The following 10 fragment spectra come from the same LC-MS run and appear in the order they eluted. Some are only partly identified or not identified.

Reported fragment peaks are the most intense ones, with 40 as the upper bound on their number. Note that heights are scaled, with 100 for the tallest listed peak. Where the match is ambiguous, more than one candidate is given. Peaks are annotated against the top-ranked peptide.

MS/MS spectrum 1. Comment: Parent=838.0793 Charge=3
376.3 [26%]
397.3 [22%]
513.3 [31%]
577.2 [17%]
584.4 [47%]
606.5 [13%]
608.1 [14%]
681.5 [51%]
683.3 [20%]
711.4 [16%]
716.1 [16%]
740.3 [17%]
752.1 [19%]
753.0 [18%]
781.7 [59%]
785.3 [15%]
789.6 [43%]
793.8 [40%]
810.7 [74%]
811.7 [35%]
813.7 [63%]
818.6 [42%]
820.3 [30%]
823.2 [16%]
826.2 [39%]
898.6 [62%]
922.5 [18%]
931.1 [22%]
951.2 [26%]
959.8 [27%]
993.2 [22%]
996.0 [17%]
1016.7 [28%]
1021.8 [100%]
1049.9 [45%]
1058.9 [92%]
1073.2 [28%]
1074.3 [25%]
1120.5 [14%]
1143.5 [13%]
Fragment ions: y7 898.6; y13++ 781.7; y3 584.4; y2 513.3; y1 376.3; y4 683.3; y15++ 922.5; y10++ 608.1; y9 1143.5
Likeliest peptide: (tmt)-SPTGPS(ph)N(deam)SFLANMGGTVAHK(tmt) [45%] / (tmt)-S(ph)PTGPSNSFLANMGGTVAHK(tmt) via the M+1 peak [20%] / (tmt)-SPTGPS(ph)NSFLAN(deam)MGGTVAHK(tmt) [5%]

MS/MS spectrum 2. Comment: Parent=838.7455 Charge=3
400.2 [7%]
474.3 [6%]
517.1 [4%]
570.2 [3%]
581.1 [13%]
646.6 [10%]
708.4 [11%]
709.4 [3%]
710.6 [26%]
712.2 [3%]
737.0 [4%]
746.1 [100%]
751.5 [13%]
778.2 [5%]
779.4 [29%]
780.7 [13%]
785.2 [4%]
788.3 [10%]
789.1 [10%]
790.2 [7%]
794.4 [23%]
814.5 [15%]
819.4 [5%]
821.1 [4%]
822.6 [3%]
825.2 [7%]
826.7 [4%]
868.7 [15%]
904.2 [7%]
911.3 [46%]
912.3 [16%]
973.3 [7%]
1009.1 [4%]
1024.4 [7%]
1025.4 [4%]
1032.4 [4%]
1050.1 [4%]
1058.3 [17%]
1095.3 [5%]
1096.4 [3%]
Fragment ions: b12++ 746.1; y8 911.3; b5 779.4; b11++ 710.6; b18++ 1058.3; y8 M+1 912.3; y16++ 868.7; y7 814.5; b19+++ or a5 751.5; b9++ 581.1; b4 708.4; b10++ 646.6; y17++ 904.2; y9 1024.4; y3 400.2; b2 474.3; y10 1095.3; y9 M+1 1025.4; b8 1032.4; y5 570.2; b4 M+1 709.4; y10 M+1 1096.4
Likeliest peptide: (tmt)-MLPHAPGVQMQAIPEDAVHED [99%]
Modified residues: a TMT 6/10/11-plex tag on the N-terminus
Cleavage: one end was not made by the enzyme

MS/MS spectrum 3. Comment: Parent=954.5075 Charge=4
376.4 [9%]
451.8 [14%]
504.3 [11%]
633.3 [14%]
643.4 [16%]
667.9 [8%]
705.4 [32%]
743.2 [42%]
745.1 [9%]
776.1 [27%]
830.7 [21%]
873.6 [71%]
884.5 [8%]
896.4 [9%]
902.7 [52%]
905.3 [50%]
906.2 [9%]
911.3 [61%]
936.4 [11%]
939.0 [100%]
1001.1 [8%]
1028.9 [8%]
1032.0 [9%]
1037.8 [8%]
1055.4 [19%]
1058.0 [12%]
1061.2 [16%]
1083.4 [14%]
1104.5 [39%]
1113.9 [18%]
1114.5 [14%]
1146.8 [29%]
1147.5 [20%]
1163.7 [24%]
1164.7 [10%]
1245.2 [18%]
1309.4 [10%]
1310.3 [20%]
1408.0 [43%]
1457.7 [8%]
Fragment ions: b19-H3PO4+++ 939.0; b17+++ 873.6; b18+++ 911.3; y6 902.7; b19-H3PO4++ 1408.0; b14+++ 743.2; b23+++ 1104.5; b13+++ 705.4; b15+++ 776.1; b15++ 1163.7; b16+++ 830.7; b16++ 1245.2; b22+++ 1061.2; b5++ 643.4; y7 1083.4; y6++ 451.8; b14++ or b24-H3PO4+++ 1114.5; y3 633.3; b13++ 1058.0; y2 504.3; y1 376.4; b12+++ 667.9; b12++ 1001.1; y6-H2O 884.5; b21+++ 1037.8
Likeliest peptide: (tmt)-K(tmt)K(tmt)PEDSPSDDDVLIVYELT(ph)PTAEQK(tmt) via the M+1 peak [98%]
Modified residues: a TMT 6/10/11-plex tag on the N-terminus, a TMT 6/10/11-plex tag on K1, a TMT 6/10/11-plex tag on K2, phosphorylation on T19 and a TMT 6/10/11-plex tag on K25

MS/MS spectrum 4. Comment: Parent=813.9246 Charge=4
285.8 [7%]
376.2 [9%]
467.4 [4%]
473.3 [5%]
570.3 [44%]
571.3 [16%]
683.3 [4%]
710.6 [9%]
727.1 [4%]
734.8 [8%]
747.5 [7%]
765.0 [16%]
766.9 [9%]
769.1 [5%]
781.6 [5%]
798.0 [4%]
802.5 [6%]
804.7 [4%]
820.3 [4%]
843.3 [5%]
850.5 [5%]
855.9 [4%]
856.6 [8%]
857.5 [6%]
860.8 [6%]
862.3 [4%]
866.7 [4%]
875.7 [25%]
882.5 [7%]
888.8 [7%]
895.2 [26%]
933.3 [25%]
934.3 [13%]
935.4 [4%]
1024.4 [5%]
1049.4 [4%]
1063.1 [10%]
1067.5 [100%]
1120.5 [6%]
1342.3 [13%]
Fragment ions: y3 570.3; b7 933.3; y3 M+1 571.3; b7 M+1 934.3; y16++ 1063.1; b11++ 710.6; y1 376.2; b12++ 766.9; y3++ 285.8; b6-H2O 802.5; y13++ 860.8; y2 473.3; b6 820.3; b17++ 1049.4; y4 683.3
Likeliest peptide: (tmt)-ATSTTELPPEYLTS(ph)PLSQQSQLPPK(tmt) via the M+1 peak [55%] / (tmt)-ATSTTELPPEYLT(ph)SPLSQQSQLPPK(tmt) via the M+1 peak [10%] / (tmt)-ATSTTELPPEYLTSPLS(ph)QQSQLPPK(tmt) via the M+1 peak [10%] / (tmt)-ATSTTELPPEYLTSPLSQQS(ph)QLPPK(tmt) via the M+1 peak [5%]
Localization is not certain.

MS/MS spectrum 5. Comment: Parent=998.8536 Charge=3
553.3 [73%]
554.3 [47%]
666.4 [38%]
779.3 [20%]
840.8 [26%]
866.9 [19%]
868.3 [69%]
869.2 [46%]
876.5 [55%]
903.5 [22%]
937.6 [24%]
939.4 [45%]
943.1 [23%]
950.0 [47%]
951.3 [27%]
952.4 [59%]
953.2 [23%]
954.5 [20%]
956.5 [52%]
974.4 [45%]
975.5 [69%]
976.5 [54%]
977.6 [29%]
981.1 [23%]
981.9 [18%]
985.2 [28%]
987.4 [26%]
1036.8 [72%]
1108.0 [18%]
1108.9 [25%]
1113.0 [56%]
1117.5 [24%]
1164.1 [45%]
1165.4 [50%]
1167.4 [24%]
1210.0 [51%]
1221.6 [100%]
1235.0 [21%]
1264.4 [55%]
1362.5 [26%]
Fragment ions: y5 553.3; y9 975.5; b6 868.3; y9 M+1 976.5; b6 M+1 869.2; y6 666.4; b15++ 840.8; y7 or y15-H2O++ 779.3; b16-H2O++ 866.9; b20++ 1108.0
Likeliest peptide: (tmt)-DTPTSHVPSGPLSSSATS(ph)PVLLPALPR via the M+1 peak [25%] / (tmt)-DTPTSHVPSGPLSSS(ph)ATSPVLLPALPR via the M+1 peak [10%] / (tmt)-DTPTSHVPSGPLSS(ph)SATSPVLLPALPR via the M+1 peak [5%] / (tmt)-DTPTSHVPSGPLS(ph)SSATSPVLLPALPR via the M+1 peak [5%]
Localization is not certain.

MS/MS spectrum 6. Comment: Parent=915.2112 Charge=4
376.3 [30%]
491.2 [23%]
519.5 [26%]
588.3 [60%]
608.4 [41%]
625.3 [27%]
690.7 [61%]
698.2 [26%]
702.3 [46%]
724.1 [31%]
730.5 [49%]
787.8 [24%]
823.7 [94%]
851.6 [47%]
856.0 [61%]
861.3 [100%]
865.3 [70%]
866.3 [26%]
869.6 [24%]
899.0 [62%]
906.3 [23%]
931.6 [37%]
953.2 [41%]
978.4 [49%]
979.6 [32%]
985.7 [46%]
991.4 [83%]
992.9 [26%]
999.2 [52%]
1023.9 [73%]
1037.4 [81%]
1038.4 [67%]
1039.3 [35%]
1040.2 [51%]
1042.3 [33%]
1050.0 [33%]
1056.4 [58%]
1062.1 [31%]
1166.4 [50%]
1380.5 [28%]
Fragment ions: y23+++ or b22-H3PO4+++ 991.4; y5 865.3; b18+++ 856.0; y3 588.3; b23+++ 1056.4; y6 978.4; b9++ 730.5; b11++ 851.6; y4 702.3; b7++ 608.4; b20+++ 931.6; y6 M+1 979.6; y1 376.3; y5 M+1 866.3; b14-H3PO4++ 992.9; y11++ 787.8; y2 491.2
Likeliest peptide: (tmt)-VK(tmt)PESTDEDLES(ph)VDAFQHLIYNPDK(tmt) via the M+1 peak [98%]
Modified residues: a TMT 6/10/11-plex tag on the N-terminus, a TMT 6/10/11-plex tag on K2, phosphorylation on S12 and a TMT 6/10/11-plex tag on K25

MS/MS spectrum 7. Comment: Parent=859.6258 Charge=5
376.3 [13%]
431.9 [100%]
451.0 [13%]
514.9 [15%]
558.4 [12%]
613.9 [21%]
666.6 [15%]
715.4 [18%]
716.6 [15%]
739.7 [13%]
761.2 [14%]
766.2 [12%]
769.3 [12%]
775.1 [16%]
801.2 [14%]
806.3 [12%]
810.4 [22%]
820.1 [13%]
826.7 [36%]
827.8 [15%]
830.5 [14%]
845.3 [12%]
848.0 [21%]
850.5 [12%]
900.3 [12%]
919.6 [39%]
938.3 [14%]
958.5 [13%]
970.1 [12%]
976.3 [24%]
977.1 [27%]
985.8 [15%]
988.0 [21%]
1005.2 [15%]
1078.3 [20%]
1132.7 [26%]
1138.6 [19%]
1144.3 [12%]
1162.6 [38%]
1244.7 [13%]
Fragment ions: y5++ 431.9; y14++ 919.6; b21-H2O++ 1162.6; b19++ 1078.3; b5 715.4; y1 376.3; b10 1244.7
Likeliest peptide: (tmt)-DLTGVNAQSEPVASGWELASVNPEPVSS(ph)PTTPPEYK(tmt) via the M+2 peak [40%] / (tmt)-DLTGVNAQSEPVASGWELASVNPEPVSSPTT(ph)PPEYK(tmt) via the M+2 peak [25%] / (tmt)-DLTGVNAQSEPVASGWELASVNPEPVS(ph)SPTTPPEYK(tmt) via the M+2 peak [10%] / (tmt)-DLTGVNAQSEPVASGWELASVNPEPVSSPT(ph)TPPEYK(tmt) via the M+2 peak [5%]
Localization is not certain.

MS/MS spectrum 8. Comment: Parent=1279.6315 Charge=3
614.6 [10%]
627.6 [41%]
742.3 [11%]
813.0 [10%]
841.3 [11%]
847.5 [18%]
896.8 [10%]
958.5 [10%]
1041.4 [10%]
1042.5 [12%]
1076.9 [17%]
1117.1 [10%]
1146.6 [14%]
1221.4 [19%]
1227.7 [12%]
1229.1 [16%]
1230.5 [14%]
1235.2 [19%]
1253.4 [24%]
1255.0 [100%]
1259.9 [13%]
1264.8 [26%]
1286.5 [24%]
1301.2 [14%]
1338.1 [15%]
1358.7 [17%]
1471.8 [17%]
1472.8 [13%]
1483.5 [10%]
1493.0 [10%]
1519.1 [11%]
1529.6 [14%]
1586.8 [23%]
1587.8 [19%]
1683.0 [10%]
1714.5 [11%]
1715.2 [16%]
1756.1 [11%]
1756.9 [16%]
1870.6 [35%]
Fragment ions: y9++ or y3 627.6; b13 1586.8; b13 M+1 1587.8; y13-H3PO4++ 847.5; b12 1471.8; b11 1358.7; y17-H3PO4++ 1076.9; y19-H2O++ 1230.5; b9 1146.6; b12 M+1 1472.8; y4 742.3; y5 841.3; b7 958.5; y25-H3PO4++ 1483.5; y7 1041.4; y28++ or b14-NH3 1683.0; y12++ 813.0
Likeliest peptide: (tmt)-IETSIGQSTVIIDLTEDS(ph)NEQPDSLVDHNK(tmt) via the M+1 peak [75%] / (tmt)-IETSIGQSTVIIDLTEDS(ph)N(deam)EQPDSLVDHNK(tmt) [5%]
The extra dalton could be deamidation or an isotope peak.

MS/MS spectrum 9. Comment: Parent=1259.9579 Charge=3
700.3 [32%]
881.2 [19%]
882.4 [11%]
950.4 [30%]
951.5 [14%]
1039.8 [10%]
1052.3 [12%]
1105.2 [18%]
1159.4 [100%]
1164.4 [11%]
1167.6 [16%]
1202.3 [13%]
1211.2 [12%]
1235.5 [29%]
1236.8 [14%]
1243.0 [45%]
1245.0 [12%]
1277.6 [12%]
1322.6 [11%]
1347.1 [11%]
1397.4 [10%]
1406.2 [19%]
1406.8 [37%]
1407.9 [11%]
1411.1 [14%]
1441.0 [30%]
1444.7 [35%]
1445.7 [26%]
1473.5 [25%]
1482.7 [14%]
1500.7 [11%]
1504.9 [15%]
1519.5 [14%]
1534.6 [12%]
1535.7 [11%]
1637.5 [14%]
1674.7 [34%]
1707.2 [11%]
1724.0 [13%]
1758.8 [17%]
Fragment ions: b14 1444.7; y6 700.3; b8 950.4; b14 M+1 1445.7; y7 881.2; b8 M+1 951.5; y24-H3PO4++ or y23++ 1202.3; y14 1534.6; y12 1322.6; y14 M+1 1535.7; y10 1164.4; y7 M+1 882.4; b21-H2O++ 1039.8
Likeliest peptide: (tmt)-GAMPPAPVPAGTPAPPGPATMM(ox)PDGTLGLT(ph)PPTTER via the M+1 peak [40%] / (tmt)-GAMPPAPVPAGTPAPPGPATM(ox)MPDGTLGLT(ph)PPTTER via the M+1 peak [40%] / (tmt)-GAM(ox)PPAPVPAGTPAPPGPATMMPDGTLGLT(ph)PPTTER via the M+1 peak [5%]
Localization is not certain.

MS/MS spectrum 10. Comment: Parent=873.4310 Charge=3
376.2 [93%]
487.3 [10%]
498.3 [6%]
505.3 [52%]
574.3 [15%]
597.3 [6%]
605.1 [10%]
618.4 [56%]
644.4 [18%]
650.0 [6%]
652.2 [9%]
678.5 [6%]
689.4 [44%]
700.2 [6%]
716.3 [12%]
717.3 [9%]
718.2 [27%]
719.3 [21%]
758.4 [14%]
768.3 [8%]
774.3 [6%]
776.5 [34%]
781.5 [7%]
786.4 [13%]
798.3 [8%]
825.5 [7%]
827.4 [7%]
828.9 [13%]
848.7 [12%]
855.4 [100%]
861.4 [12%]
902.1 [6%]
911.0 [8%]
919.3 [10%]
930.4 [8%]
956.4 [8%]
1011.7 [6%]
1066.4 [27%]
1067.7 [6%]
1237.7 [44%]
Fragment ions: y1 376.2; y13++ 776.5; b7 1066.4; b11++ 718.2; y3 574.3; b6 919.3; b10-H2O++ 652.2; y7 956.4; y5 798.3; b12++ 774.3; y5-H3PO4 700.2
Likeliest peptide: (tmt)-DSLNEMFPSAILNGTGS(ph)PTK(tmt) via the M+1 peak [50%] / (tmt)-DSLNEMFPSAILN(deam)GT(ph)GSPTK(tmt) [20%]

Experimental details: Derived from Homo sapiens. Conditions of this sample: strain: HEK293T; material: cells; extract: phosphopeptide enrichment (Fe-NTA); fraction: 6. The peptides come from proteins digested with trypsin. The instrument in this experiment was Orbitrap Fusion Lumos; ions were fragmented by CID. Expect fragment mass errors of up to 0.5 m/z.